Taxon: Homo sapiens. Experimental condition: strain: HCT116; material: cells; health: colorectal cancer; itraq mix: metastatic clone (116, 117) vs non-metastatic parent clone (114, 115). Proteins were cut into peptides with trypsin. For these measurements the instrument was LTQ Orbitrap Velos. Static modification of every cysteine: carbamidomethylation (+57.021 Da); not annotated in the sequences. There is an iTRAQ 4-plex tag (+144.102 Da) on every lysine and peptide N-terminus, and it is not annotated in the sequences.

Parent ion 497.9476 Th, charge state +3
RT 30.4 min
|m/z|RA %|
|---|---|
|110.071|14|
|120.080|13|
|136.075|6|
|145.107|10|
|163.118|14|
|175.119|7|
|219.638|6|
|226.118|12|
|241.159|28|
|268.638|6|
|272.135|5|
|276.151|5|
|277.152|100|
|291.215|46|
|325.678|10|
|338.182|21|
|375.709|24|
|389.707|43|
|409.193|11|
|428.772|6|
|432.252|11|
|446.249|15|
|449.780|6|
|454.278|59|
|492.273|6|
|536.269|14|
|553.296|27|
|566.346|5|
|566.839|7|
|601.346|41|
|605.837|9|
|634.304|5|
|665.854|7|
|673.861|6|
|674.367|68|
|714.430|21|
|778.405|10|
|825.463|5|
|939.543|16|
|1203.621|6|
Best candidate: HRDPQLFYK - 0.99
Calculated monoisotopic mass: 1490.8238 Da
Precursor error: -1.9 ppm
Cleavages seen: 8 of 8
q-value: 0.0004
From protein: Vacuolar protein sorting-associated protein 18 homolog (VPS18, Q9P253)
Residues: 589-597
Protein's organism: Homo sapiens
Ions assigned:
- imm. H, 110.071
- imm. F, 120.080
- imm. Y, 136.075
- whole tag, 145.107
- b2^2, 219.638
- internal PQ, 226.118
- b3-NH3^2, 268.638
- internal RD, 272.135
- b3^2, 277.152
- y1, 291.215
- b4^2, 325.678
- b5^2, 389.707
- b6^2, 446.249
- y2, 454.278
- precursor-NH3^3, 492.273
- b3-NH3, 536.269
- b3, 553.296
- y3, 601.346
- y8^2, 605.837
- y4, 714.430
- b5, 778.405
- y5-NH3, 825.463
- y6, 939.543